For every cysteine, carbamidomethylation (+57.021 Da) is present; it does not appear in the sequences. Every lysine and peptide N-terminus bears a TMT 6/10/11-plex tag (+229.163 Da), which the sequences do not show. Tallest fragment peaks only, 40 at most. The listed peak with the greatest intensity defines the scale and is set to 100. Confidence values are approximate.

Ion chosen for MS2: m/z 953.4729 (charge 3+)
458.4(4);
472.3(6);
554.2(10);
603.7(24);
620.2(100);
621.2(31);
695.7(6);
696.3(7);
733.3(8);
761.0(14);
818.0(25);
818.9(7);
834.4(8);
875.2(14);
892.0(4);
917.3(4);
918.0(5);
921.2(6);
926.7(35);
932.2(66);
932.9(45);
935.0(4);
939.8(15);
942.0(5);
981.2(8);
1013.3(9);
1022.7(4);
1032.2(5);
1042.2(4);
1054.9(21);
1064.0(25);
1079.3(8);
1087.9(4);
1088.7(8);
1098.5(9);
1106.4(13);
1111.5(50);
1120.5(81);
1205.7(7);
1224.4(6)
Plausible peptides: {"EKNLYVGQEDNEM(+15.99)TIPTCSR": 0.99}
Chemical formula: C114[13C]8H198N30[15N]2O42S2; Calculated mass: 2857.3992 Da; Precursor mass error: -0.8 ppm; Matched intensity: 62%; Backbone bonds with an ion: 9 of 19; Taxon: Saccharomyces cerevisiae
Assigned peaks: 472.3 is b4^2 | 554.2 is b5^2 | 603.7 is b6^2 or y10-H2O^2 | 620.2 is y5 | 621.2 is y5 iso1 | 733.3 is y6 | 818.0 is b10^2 | 834.4 is y7 | 875.2 is b11^2 | 939.8 is b12^2 | 981.2 is y8 | 1013.3 is b13^2 | 1054.9 is b14-NH3^2 or b14-H2O^2 | 1064.0 is b14^2 | 1111.5 is b15-H2O^2 or b15-NH3^2 | 1120.5 is b15^2 | 1205.7 is b6 | 1224.4 is y10

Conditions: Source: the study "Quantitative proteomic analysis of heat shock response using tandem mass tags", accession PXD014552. The analysed material came from Saccharomyces cerevisiae. Reduction (TCEP), alkylation (iodoacetamide), chloroform-methanol cleanup, trypsin digestion, Sep-Pak desalting, TMT 2-plex labelling, basic-pH C18 fractionation into super-fractions, nano-LC C18 on Orbitrap Fusion/Lumos with CID MS2 ion trap and SPS-HCD MS3 (multinotch). Experimental condition: run type: fraction series; method: TMT 2-plex, multinotch SPS-MS3, Orbitrap Fusion; fraction: super-fraction 11. MS2 resolution: low (0.5 m/z tolerance).